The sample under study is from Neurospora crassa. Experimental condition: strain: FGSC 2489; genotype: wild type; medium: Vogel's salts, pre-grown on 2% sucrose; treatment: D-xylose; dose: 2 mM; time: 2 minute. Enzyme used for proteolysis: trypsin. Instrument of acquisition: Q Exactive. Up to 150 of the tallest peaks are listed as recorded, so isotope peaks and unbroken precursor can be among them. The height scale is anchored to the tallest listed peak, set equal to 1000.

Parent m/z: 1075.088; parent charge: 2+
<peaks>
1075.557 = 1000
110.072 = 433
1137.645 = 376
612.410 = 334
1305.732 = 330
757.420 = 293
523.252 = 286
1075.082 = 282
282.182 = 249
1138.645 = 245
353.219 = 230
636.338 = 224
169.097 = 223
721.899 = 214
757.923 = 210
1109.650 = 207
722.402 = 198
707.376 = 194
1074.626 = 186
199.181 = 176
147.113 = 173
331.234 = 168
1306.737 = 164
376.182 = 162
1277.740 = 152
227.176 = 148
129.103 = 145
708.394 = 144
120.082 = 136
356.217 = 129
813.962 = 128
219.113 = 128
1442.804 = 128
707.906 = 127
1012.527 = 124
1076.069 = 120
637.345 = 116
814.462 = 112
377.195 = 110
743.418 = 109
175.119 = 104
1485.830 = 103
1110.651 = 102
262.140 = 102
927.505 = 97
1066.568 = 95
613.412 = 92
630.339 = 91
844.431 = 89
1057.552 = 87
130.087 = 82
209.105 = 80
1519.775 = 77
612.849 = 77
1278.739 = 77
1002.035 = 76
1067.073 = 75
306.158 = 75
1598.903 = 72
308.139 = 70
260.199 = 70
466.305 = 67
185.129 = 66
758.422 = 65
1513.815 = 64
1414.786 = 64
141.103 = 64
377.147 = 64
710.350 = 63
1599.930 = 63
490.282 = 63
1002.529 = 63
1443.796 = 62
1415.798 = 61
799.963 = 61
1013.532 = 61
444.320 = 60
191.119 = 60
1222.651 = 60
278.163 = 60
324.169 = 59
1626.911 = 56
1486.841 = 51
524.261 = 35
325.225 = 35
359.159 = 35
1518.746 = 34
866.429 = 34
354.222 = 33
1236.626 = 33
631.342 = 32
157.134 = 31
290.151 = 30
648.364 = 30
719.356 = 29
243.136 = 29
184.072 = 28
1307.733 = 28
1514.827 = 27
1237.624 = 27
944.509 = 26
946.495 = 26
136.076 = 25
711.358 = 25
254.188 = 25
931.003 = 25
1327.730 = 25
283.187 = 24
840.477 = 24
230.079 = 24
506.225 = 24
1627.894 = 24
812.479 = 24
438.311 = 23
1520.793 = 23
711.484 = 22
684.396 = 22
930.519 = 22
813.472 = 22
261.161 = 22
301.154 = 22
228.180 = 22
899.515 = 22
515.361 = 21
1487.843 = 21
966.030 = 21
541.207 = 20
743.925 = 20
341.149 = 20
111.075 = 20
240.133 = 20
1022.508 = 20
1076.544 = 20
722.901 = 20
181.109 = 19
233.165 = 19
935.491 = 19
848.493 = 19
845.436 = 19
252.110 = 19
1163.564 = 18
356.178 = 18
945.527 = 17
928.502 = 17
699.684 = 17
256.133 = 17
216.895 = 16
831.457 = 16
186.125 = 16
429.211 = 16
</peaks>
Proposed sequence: FAAPSRPLSPLPAHALFNDK (fairly high)
Modified residues: none | Theoretical neutral mass: 2148.1480 Da | Backbone bonds with an ion: 13 of 19 | Protein match: Probable ATP-citrate synthase subunit 1 (B14D6.310, Q8X097) | Protein positions: 33-52 | Taxon: Neurospora crassa | Precursor neutral mass: 2148.161 Da
Peak assignments: 147.113 is y1 +K | 262.140 is y2 +D | 376.182 is y3 +N | 523.252 is y4 +F | 636.338 is y5 +L | 707.376 is y6 +A | 844.431 is y7 +H | 1012.527 is y9 +PA | 1222.651 is y11 +PL | 930.519 is y17^2+ | 966.030 is y18^2+ +A | 219.113 is b2 +FA | 290.151 is b3 +A | 630.339 is b6 +PSR | 840.477 is b8 +PL | 927.505 is b9 +S | 1137.645 is b11 +PL | 1305.732 is b13 +PA | 1442.804 is b14 +H | 721.899 is b14^2+ | 1513.815 is b15 +A | 757.420 is b15^2+ | 1626.911 is b16 +L | 813.962 is b16^2+ | 944.509 is b18^2+ +FN | 1002.035 is b19^2+ +D | 129.103 is y1-H2O | 130.087 is y1-NH3 | 359.159 is y3-NH3 | 506.225 is y4-NH3 | 191.119 is a2 | 812.479 is a8 | 899.515 is a9 | 1109.650 is a11 | 1277.740 is a13 | 1485.830 is a15 | 1066.568 is p-NH3^2+ | 1075.082 is p^2+ | 141.103 is int AP-CO | 157.134 is int AL-CO | 169.097 is int AP | 181.109 is int AH-CO | 185.129 is int AL | 209.105 is int AH | 230.079 is int ND | 233.165 is int LF-CO | 240.133 is int AAP | 261.161 is int LF | 282.182 is int LPA | 306.158 is int PAH | 377.147 is int FND | 377.195 is int PAHA | 637.345 is int PAHALF | 110.072 is immonium H | 120.082 is immonium F | 111.075 is immonium H 13C | 283.187 is int LPA 13C | 631.342 is b6 13C | 722.402 is b14^2+ 13C | 722.901 is b14^2+ 13C2 | 757.923 is b15^2+ 13C | 758.422 is b15^2+ 13C2 | 814.462 is b16^2+ 13C | 845.436 is y7 13C | 928.502 is b9 13C | 1002.529 is b19^2+ 13C | 1013.532 is y9 13C | 1067.073 is p-NH3^2+ 13C | 1110.651 is a11 13C | 1138.645 is b11 13C | 1278.739 is a13 13C | 1306.737 is b13 13C | 1307.733 is b13 13C2 | 1443.796 is b14 13C | 1486.841 is a15 13C | 1487.843 is a15 13C2 | 1514.827 is b15 13C